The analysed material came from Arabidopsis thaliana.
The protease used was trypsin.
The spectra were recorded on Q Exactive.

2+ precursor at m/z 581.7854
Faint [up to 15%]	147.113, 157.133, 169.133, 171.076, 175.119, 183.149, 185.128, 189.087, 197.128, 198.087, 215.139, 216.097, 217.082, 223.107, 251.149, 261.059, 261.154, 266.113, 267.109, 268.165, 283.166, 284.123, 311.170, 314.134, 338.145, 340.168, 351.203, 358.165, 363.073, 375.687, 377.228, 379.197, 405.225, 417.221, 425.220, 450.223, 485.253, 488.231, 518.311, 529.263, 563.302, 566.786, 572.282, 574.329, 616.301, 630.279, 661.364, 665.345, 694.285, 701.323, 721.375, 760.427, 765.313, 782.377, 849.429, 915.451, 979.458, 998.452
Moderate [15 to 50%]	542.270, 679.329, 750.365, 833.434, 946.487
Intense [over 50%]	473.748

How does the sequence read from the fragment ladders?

The precursor, m/z 581.7854 with charge state 2+, has neutral mass 1161.556 Da.

Starting from water plus a proton (19.018), the y series reads from the C-terminus:
y1 175.119: +156.101 = R
y3 485.253: +310.134 = a mass that would fit F + Y
y4 542.270: +57.017 = G
y5 679.329: +137.059 = H
y6 750.365: +71.036 = A
y7 849.429: +99.064 = V
y8 946.487: +97.058 = P
Step from the last y ion to MH+: 216.08 = a mass that would fit C + L/I, or D + T, or E + S

Take a proton (1.007) as the start and read the b series from the N-terminus:
b2 217.082: +216.075 = a mass that would fit C + L/I, or D + T, or E + S
b3 314.134: +97.052 = P

What the steps support is {216.075}PVAHG{310.134}R; they leave the rest open.

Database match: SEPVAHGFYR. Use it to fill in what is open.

SE accounts for the 216.075 gap (calc. 216.075).
FY accounts for the 310.134 gap (calc. 310.132).
Its calculated mass is 1161.557 Da, and the precursor gives 1161.556.

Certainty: 99%
Ion assignments: 473.748 is y8++, 946.487 is y8, 750.365 is y6, 679.329 is y5, 542.270 is y4, 189.087 is a2, 849.429 is y7, 169.133 is int PV-CO, 375.687 is y6++, 217.082 is b2, 197.128 is int PV, 340.168 is y5++, 529.263 is y9-H2O++, 425.220 is y7++, 175.119 is y1, 268.165 is int PVA, 314.134 is b3, 485.253 is y3, 405.225 is int PVAH